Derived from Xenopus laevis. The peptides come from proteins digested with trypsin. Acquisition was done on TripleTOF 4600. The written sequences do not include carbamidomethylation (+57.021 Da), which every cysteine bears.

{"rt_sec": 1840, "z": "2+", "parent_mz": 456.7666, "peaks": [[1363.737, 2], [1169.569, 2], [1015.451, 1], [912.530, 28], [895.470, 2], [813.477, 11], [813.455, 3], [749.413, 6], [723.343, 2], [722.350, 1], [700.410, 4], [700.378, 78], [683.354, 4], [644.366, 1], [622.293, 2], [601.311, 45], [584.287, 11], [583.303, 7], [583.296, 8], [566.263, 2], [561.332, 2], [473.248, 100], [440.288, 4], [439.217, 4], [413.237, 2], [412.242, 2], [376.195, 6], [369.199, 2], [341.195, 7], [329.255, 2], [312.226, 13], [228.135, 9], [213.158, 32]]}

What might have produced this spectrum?
VLVQPSNR
Confidence in the match: firm

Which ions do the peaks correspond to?
213.16 → b2
228.14 → int(VQ)
312.23 → b3
376.20 → y3
440.29 → b4
473.25 → y4
583.30 → y5-H2O
584.29 → y5-NH3
601.31 → y5
683.35 → y6-NH3
700.38 → y6
813.46 → y7
912.53 → prec

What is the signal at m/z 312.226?
Assignment for m/z 312.226: b3, i.e. the first 3 residues (VLV), charge 1+.